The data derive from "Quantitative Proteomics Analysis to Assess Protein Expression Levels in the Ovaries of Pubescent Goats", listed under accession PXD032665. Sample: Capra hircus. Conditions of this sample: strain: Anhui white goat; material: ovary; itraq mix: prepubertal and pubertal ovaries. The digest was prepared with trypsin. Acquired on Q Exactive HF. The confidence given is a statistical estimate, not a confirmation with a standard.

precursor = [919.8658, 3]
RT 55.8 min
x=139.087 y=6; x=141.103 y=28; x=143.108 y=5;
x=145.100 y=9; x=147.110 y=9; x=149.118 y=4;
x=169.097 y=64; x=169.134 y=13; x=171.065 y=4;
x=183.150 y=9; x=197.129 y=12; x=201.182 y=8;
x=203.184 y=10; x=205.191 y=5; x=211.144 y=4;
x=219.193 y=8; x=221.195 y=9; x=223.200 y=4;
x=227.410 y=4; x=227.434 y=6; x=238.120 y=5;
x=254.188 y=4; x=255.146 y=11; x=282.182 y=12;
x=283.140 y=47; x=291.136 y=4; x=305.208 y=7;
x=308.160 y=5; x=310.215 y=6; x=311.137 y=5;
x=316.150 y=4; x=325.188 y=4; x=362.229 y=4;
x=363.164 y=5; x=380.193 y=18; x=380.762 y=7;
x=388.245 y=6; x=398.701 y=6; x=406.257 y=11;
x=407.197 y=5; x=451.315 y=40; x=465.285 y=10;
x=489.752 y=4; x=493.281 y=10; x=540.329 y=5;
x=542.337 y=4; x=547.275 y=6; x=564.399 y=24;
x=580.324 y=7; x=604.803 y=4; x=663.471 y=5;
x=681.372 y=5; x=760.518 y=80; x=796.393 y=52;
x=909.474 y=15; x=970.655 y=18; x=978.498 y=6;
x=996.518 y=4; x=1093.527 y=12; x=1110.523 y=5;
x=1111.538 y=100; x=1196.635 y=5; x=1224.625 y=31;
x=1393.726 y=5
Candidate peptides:
1) (itraq8)-TSSTDLSDIPALPANPIPVIK(itraq8) - very strong
Mods: an iTRAQ 8-plex tag on the N-terminus and an iTRAQ 8-plex tag on K21
Elemental formula: C110[13C]14H209N29[15N]2O38
Calculated mass: 2756.5785 Da
Observed mass: 2756.576 Da
Ion assignments: b8 1111.538 | y4 760.518 | PA internal 169.097 | b5 796.393 | PAN internal 283.140 | y1 451.315 | b9 1224.625 | y2 564.399 | y6 970.655 | PANP internal 380.193 | b6 909.474 | PV-28 internal 169.134 | PV internal 197.129 | b8-18 1093.527 | b1 406.257 | b2 493.281 | IP-28 internal 183.150 | b3 580.324 | y4^2 380.762 | tag ion 305.208 | b7-18 978.498 | y3 663.471 | b4 681.372 | NPI internal 325.188 | b7 996.518 | IP internal 211.144 | DLS internal 316.150